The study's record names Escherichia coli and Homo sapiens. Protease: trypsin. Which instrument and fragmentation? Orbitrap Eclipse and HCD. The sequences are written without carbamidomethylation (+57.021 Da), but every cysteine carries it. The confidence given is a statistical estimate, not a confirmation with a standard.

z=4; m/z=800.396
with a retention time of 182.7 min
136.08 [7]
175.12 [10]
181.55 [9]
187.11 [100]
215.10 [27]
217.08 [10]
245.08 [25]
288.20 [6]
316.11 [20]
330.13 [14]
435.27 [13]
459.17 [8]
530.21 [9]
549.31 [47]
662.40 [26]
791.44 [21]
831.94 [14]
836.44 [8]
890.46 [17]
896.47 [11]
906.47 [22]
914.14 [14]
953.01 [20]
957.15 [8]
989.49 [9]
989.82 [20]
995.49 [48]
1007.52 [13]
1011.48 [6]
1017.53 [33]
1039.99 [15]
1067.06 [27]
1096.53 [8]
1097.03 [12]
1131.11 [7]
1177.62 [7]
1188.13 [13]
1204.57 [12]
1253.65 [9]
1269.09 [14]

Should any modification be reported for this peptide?
No reportable modification.

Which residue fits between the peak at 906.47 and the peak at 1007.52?
Spacing 101.05 -> threonine (T), residue mass 101.05.

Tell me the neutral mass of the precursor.
3197.555 Da. Working: subtract the proton mass 1.00728 from the m/z, then multiply by 4.

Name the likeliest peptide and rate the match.
DVDEAYMNKVELESRLEGLTDEINFLR
Est. probability: 99%
Not ruled out: none close

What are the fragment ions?
136.08 -> immonium Y | 175.12 -> y1 | 187.11 -> a2 | 215.10 -> b2 | 217.08 -> int. ES | 245.08 -> int. DE | 288.20 -> y2 | 316.11 -> int. DEA | 330.13 -> b3 | 435.27 -> y3 | 459.17 -> b4 | 530.21 -> b5 | 549.31 -> y4 | 662.40 -> y5 | 791.44 -> y6 | 831.94 -> y14^2+ | 890.46 -> y22^3+ | 896.47 -> y15^2+ | 906.47 -> y7 | 914.14 -> y23^3+ | 953.01 -> y16^2+ | 957.15 -> y24^3+ | 995.49 -> y25^3+ | 1007.52 -> y8 | 1011.48 -> b17^2+ | 1017.53 -> y17^2+ | 1039.99 -> b18^2+ | 1067.06 -> y18^2+ | 1096.53 -> b19^2+ | 1097.03 -> b19^2+ iso1 | 1131.11 -> y19^2+ | 1177.62 -> y10 | 1188.13 -> y20^2+ | 1204.57 -> b21^2+ | 1253.65 -> y21^2+ | 1269.09 -> b22^2+

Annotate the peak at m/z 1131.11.
Assignment for m/z 1131.11: y19^2+, i.e. the last 19 residues (KVELESRLEGLTDEINFLR), charge 2+.

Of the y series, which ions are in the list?
y1, y2, y3, y4, y5, y6, y7, y8, y10, y14, y15, y16, y17, y18, y19, y20, y21, y22, y23, y24 and y25.

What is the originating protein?
Keratin, type II cytoskeletal 8 (KRT8, P05787, Homo sapiens), residues 199 to 225.